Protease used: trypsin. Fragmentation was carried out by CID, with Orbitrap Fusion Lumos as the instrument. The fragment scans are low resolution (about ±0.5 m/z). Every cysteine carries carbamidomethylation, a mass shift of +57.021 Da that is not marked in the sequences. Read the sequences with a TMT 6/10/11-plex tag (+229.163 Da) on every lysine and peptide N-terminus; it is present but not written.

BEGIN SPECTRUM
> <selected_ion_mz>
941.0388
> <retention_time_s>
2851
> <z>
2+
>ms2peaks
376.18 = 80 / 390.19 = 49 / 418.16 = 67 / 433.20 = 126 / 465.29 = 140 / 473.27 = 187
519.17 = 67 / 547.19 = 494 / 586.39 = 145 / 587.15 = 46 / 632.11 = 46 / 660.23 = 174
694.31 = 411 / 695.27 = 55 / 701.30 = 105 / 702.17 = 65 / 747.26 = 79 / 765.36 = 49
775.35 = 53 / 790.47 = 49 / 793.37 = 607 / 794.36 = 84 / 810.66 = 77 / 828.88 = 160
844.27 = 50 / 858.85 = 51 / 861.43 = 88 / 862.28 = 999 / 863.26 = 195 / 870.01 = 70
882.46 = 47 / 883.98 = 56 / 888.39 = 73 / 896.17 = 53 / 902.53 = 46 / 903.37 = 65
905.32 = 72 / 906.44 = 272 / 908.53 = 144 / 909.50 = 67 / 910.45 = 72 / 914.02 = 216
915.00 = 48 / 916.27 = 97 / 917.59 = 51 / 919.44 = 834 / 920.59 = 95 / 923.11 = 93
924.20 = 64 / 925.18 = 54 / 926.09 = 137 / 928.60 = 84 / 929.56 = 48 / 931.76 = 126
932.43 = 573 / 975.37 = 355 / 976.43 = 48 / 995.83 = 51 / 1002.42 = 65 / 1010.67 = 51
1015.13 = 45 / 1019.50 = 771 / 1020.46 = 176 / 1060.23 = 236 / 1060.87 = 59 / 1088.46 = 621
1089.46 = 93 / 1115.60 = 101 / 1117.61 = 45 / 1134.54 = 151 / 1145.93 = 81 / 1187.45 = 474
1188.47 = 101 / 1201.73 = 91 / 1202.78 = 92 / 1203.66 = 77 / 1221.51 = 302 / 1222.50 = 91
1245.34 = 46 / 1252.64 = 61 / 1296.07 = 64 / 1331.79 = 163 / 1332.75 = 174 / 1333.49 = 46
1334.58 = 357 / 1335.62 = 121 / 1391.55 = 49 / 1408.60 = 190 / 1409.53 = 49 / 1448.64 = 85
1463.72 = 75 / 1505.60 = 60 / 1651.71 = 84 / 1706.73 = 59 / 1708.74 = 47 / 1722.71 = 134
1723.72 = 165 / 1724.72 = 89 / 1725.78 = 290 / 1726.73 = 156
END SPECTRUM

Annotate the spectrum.
y1+ +K: 376.18
y2+ +G: 433.20
y4+ +FN: 694.31
y5+ +V: 793.37
y6+ +I: 906.44
y7+ +L: 1019.50
y8+ +D: 1134.54
y9+ +S: 1221.51
y11+ +EL: 1463.72
b2+ +GM: 418.16
b4+ +EL: 660.23
b5+ +S: 747.26
b6+ +D: 862.28
b7+ +L: 975.37
b8+ +I: 1088.46
b9+ +V: 1187.45
b11+ +FN: 1448.64
b12+ +G: 1505.60
y5-H2O+: 775.35
y6-H2O+: 888.39
y7-NH3+: 1002.42
y8-NH3+: 1117.61
b6-H2O+: 844.27
a2+: 390.19
a3+: 519.17
y3+ or b3+: 547.19
y10+ or b10+: 1334.58
precursor-H2O++: 931.76
y4+ isotope: 695.27
y5+ isotope: 794.36
b6+ isotope: 863.26
b7+ isotope: 976.43
y7+ isotope: 1020.46
b8+ isotope: 1089.46
b9+ isotope: 1188.47
y9+ isotope: 1222.50

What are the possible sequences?
GMELSDLIVFNGK
Probability correct: 0.99

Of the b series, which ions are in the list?
b2, b4, b5, b6, b7, b8, b9, b11 and b12.